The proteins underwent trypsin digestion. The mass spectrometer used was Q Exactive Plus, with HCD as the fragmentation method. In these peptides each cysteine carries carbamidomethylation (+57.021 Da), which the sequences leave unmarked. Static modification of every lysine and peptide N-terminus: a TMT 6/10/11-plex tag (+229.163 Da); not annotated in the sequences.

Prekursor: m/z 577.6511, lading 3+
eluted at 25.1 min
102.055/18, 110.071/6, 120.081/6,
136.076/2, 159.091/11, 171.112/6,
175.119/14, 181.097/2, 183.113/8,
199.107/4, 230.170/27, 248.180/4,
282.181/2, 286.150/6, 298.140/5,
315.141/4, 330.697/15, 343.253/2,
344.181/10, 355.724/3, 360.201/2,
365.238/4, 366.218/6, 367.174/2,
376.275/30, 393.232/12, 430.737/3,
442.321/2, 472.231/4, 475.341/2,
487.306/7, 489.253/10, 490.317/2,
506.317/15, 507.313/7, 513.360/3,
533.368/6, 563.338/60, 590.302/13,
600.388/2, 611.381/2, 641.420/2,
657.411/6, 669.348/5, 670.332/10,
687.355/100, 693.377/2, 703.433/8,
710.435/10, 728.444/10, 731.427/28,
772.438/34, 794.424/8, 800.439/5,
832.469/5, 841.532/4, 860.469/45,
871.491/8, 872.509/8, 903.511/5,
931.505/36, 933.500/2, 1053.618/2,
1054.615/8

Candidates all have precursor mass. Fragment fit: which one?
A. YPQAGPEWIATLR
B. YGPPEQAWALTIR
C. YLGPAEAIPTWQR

Chosen: C (YLGPAEAIPTWQR).

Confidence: secure, 99%
Annotated peaks: 102.06 = imm E; 136.08 = imm Y; 159.09 = imm W; 171.11 = internal LG; 175.12 = y1; 181.10 = internal PT-H2O; 199.11 = internal PT; 230.17 = whole tag; 282.18 = internal AIP; 286.15 = y2-NH3; 298.14 = internal PAE; 315.14 = internal WQ; 344.18 = y5++; 365.24 = a1; 393.23 = b1; 472.23 = y3-NH3; 489.25 = y3; 506.32 = b2; 563.34 = b3; 590.30 = y4; 669.35 = y5-H2O; 670.33 = y5-NH3; 687.36 = y5; 703.43 = a5; 731.43 = b5; 800.44 = y6; 832.47 = a6; 860.47 = b6; 903.51 = a7; 931.51 = b7